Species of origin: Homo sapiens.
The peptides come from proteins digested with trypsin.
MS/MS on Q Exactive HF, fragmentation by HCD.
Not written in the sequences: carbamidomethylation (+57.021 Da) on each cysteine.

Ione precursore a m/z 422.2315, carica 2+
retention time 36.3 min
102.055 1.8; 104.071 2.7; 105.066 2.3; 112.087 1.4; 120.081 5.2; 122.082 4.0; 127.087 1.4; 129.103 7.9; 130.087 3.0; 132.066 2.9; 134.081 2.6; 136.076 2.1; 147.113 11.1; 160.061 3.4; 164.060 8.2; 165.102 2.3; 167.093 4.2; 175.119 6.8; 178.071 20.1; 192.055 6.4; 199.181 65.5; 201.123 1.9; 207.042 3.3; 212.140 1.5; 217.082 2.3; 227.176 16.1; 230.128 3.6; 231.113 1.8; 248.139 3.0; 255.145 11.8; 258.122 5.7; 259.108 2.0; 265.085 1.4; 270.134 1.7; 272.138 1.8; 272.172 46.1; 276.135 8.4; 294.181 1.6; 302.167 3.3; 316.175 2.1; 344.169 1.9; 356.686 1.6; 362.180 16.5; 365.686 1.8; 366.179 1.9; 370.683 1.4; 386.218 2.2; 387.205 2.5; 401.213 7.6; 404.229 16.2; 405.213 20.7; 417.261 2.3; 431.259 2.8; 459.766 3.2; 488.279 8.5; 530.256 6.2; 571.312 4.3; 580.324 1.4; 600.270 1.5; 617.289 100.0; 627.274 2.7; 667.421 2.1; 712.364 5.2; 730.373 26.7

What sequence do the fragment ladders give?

The uncharged mass of the precursor at m/z 422.2315 (2+) is 842.448 Da.

For the y series, read from the C-terminus and start from water plus a proton (19.018):
y1 175.119: +156.101 = R
y2 272.172: +97.053 = P
y3 401.213: +129.041 = E
y4 530.256: +129.043 = E
y5 617.289: +87.033 = S
y6 730.373: +113.084 = L/I
Between the last y ion and the whole peptide (MH+): 113.08 = L/I

Matched peptide: ILSEEPR. Calculated mass: 842.450 Da. Caveat: nothing in these steps tells L from I.

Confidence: firm
What each peak is: {"175.119": "y1+", "272.172": "y2+", "401.213": "y3+", "530.256": "y4+", "617.289": "y5+", "730.373": "y6+", "365.686": "y6++", "227.176": "b2+", "255.145": "y2-NH3+", "712.364": "y6-H2O+", "356.686": "y6-H2O++", "199.181": "a2+", "201.123": "int. LS", "217.082": "int. SE", "102.055": "immonium E", "112.087": "immonium R-NH3"}